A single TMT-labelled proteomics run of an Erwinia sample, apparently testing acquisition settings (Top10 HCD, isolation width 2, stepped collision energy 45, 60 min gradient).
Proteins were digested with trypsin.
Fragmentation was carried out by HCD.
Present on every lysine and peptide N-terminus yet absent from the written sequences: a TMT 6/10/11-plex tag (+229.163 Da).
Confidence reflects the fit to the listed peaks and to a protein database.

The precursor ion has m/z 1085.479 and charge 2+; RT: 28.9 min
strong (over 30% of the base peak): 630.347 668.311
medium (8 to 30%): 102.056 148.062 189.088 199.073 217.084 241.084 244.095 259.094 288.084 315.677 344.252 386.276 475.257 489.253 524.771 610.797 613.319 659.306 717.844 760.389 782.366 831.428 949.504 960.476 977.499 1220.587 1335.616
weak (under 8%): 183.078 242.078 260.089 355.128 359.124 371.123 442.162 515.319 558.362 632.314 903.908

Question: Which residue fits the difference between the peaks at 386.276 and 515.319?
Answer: Here the gap is 129.043, a match for glutamate (E) with its residue mass of 129.043.

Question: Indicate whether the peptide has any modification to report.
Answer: No, nothing to report.

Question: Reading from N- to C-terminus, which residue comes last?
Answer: E, that is, glutamate.

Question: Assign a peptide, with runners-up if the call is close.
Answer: REDFAEAGDDVEAGDSEE - 99%

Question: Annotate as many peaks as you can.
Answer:
ion	m/z
Imm-E	102.056
y1	148.062
internal SE-CO	189.088
internal SE-H2O	199.073
internal SE	217.084
internal GDS-H2O	242.078
internal AGD	244.095
y2-H2O	259.094
internal GDS	260.089
internal GDD	288.084
internal AGDD	359.124
b1	386.276
b2	515.319
b9++	610.797
b3-NH3	613.319
b3	630.347
b10-H2O++	659.306
b10++	668.311
b11++	717.844
b4-NH3	760.389
b12++	782.366
b5-NH3	831.428
b15++	903.908
a6	949.504
b6-NH3	960.476
b6	977.499
b9	1220.587
b10	1335.616